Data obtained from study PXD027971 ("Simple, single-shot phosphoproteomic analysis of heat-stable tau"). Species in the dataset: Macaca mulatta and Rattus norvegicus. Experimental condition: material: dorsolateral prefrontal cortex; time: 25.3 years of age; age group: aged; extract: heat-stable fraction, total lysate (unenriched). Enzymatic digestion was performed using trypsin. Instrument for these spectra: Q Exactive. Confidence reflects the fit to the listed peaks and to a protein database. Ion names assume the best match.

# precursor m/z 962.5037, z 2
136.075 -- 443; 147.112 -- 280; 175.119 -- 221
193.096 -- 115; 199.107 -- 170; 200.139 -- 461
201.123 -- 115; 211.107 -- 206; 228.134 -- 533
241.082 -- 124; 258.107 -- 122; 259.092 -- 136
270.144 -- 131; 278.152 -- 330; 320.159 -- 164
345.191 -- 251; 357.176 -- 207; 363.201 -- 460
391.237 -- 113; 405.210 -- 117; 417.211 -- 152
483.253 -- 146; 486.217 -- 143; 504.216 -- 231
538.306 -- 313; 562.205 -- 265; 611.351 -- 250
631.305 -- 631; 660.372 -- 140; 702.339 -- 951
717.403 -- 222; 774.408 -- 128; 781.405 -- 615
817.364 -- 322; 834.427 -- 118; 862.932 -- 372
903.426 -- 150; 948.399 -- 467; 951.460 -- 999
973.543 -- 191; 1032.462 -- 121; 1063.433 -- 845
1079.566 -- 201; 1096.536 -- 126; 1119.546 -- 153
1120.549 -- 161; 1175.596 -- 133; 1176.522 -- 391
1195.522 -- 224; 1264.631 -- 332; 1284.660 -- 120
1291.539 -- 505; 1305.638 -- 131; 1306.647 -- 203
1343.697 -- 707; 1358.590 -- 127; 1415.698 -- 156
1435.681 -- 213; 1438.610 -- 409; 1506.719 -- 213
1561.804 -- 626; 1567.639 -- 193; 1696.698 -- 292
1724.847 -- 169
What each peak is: 147.112: y1, 278.152: y2, 391.237: y3, 538.306: y4, 951.460: y9, 1264.631: y12, 1561.804: y15, 781.405: y15^2+, 862.932: y16^2+, 200.139: b2, 363.201: b3, 660.372: b6, 973.543: b9, 345.191: b3-H2O, 483.253: int(PSLGQ), 611.351: int(PSLGQK), 136.075: Y immonium
Likeliest peptide: AKYPSLGQKPGGSDFLMK
P(correct): 99%
Other candidates: nothing close
Modifications: none
Elemental formula: C87H138N22O25S
Intensity explained: 35%
Measured neutral mass: 1922.993 Da
Stretches of unproven order: A1-K2, P4-L6, G7-K9, P10-D14